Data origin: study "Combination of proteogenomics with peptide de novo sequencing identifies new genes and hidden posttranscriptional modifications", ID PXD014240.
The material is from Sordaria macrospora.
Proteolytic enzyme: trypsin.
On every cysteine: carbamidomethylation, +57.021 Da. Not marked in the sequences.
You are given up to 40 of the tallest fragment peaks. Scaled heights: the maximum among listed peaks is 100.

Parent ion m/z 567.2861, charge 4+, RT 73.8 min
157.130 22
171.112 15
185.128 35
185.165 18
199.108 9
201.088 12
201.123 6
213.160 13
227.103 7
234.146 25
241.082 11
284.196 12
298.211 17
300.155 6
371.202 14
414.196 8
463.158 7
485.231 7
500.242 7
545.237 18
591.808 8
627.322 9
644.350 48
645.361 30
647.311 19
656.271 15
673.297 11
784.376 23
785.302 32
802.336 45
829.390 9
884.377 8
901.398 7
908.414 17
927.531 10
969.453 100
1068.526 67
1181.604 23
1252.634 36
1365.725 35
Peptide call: VAENMQEVLALVGQHFEHSK - 99%
PTMs: none
Calculated mass: 2265.1212 Da
Precursor error: -2.6 ppm
Matched intensity: 77%
Bond coverage: 16 of 19
Source protein: Transport protein USO1 (SMACR_09359, A0A8S8ZFR5)
Organism: Sordaria macrospora
Stretches of unproven order: V1-A2, G13-Q14, S19-K20
Fragment ions:
969.453,y8
1068.526,y9
802.336,b7
1252.634,y11
1365.725,y12
185.128,LA internal
785.302,b7-NH3
234.146,y2
784.376,y6
1181.604,y10
647.311,y5
545.237,b5
185.165,VL-CO internal
298.211,LAL internal
171.112,b2
656.271,b6-NH3
371.202,y3
213.160,VL internal
201.088,AE internal
284.196,VLA internal
673.297,b6
414.196,b4
884.377,b8-NH3
901.398,b8
485.231,y8^2+
500.242,y4
300.155,b3